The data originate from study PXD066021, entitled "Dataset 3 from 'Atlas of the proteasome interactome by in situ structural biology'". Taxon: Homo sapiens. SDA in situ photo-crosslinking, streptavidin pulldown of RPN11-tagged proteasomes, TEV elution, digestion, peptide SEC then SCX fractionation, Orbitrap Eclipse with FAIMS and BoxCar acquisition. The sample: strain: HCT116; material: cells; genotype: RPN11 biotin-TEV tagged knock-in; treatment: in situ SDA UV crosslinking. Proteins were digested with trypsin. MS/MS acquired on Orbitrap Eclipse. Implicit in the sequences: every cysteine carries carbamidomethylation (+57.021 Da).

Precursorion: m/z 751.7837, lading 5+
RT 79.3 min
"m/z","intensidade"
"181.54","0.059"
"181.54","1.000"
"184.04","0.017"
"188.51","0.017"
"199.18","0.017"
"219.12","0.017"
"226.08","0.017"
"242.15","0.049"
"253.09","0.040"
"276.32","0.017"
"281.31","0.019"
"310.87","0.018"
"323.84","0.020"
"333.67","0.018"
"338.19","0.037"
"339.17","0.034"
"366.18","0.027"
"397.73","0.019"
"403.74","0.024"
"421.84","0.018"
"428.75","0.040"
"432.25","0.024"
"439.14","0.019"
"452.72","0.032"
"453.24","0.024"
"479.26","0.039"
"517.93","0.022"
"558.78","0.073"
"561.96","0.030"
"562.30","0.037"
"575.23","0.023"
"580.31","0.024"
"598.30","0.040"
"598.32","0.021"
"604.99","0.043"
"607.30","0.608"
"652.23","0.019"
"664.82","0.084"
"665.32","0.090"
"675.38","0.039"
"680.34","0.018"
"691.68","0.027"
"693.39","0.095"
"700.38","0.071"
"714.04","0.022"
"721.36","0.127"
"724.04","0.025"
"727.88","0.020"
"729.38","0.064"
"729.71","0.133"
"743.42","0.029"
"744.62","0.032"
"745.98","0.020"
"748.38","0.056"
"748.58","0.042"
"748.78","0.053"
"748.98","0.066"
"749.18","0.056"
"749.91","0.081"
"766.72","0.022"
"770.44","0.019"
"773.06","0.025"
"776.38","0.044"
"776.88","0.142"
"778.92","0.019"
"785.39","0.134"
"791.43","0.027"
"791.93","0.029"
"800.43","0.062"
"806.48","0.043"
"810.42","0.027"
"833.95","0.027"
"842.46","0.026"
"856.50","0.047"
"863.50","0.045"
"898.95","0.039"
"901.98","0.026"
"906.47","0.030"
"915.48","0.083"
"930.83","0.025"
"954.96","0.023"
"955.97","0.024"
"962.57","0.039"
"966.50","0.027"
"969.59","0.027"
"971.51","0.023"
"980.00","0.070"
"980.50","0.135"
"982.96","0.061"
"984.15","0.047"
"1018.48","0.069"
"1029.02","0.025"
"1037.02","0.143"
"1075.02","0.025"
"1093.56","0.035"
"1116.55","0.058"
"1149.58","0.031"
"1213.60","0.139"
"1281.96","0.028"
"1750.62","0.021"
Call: HDIITLLGVGGHWVTTEENLQLDPPDSHCLFLK - 99%
Chemical formula: C169H260N44O51S
Error: -0.1 ppm
Explained intensity: 58%
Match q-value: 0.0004
From protein: Quinone oxidoreductase-like protein 1 (CRYZL1, O95825)
Position in protein: 246-278
Protein's organism: Homo sapiens
Neutral mass: 3753.882 Da
Stretches of unproven order: H1-D2, G10-W13, T16-E17, P25-K33
Peak assignments:
- y10(2+), 607.30
- b19(2+), 1037.02
- y13-NH3(2+), 776.88
- y10, 1213.60
- b18(2+) iso1, 980.50
- y13(2+), 785.39
- b20(3+) iso1, 729.71
- y12(2+), 721.36
- b6, 693.39
- y11(2+) iso1, 665.32
- y11(2+), 664.82
- b17(2+), 915.48
- b14(2+), 749.91
- y9(2+), 558.78
- b13(2+), 700.38
- b18(2+), 980.00
- precursor-NH3(5+) iso3, 748.98
- b20(3+), 729.38
- b15(2+), 800.43
- y9, 1116.55
- precursor-NH3(5+), 748.38
- precursor-NH3(5+) iso2, 748.78
- internal LQ, 242.15
- b8, 863.50
- y13-H2O(2+), 776.38
- b7, 806.48
- precursor-NH3(5+) iso1, 748.58
- b2, 253.09
- y10-H2O(2+), 598.30
- y15(2+), 898.95
- b9, 962.57
- b4, 479.26
- b6-H2O, 675.38
- b6-H2O(2+), 338.19
- b5-H2O, 562.30
- b20(2+), 1093.56
- b17-H2O(2+), 906.47
- b15-H2O(2+) iso1, 791.93
- b3, 366.18
- b19(3+), 691.68
- b15-H2O(2+), 791.43
- b7(2+), 403.74
- b5, 580.31
- b8(2+), 432.25
- y16-NH3(2+), 954.96